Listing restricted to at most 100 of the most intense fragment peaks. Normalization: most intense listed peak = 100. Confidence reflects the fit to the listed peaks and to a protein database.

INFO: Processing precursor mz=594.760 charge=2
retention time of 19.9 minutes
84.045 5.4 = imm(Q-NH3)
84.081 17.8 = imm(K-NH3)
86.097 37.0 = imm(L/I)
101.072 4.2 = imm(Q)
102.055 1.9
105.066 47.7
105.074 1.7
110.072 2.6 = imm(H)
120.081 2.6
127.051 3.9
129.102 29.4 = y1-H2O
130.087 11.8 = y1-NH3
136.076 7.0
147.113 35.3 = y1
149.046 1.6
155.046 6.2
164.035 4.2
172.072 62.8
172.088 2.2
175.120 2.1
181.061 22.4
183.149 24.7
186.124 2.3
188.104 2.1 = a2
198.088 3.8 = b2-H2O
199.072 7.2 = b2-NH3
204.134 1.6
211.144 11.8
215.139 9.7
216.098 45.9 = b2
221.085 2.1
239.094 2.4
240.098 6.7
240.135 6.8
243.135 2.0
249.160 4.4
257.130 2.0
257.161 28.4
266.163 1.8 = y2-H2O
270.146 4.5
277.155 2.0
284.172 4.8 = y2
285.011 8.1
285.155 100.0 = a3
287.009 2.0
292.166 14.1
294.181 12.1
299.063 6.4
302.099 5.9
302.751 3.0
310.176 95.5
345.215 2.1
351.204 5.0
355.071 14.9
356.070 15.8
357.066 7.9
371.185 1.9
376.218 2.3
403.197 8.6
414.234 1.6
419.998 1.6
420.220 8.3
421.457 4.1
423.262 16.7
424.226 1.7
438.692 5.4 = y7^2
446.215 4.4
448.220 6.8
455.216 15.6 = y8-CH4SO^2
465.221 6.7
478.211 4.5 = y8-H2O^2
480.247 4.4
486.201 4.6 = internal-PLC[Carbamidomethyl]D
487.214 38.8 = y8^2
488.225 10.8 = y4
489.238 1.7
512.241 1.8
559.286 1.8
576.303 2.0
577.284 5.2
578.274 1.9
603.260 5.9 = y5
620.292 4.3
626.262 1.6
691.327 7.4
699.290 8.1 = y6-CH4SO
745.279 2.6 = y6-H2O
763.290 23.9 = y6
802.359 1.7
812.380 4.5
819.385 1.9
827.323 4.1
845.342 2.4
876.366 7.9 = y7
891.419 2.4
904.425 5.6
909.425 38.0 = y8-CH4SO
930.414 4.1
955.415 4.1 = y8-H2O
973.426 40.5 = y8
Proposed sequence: SQPLC[Carbamidomethyl]DGM[Oxidation]HK (prob. 99%)
PTMs: carbamidomethylation on C5 and oxidation on M8 | Elemental formula: C47H77N15O17S2 | Source protein: RE40412p (Dmel\CG3420, Q8SYQ8) | Organism: Drosophila melanogaster | Measured neutral mass: 1187.505 Da | Order taken from the database: S1-Q2, G7-M8

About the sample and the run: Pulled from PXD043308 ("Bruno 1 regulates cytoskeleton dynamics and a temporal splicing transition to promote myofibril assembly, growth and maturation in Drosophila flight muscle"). Species sampled: Drosophila melanogaster. Sample conditions: material: flight muscle. Enzymatic digestion was performed using trypsin. Precursors were fragmented using HCD; instrument: Q Exactive HF.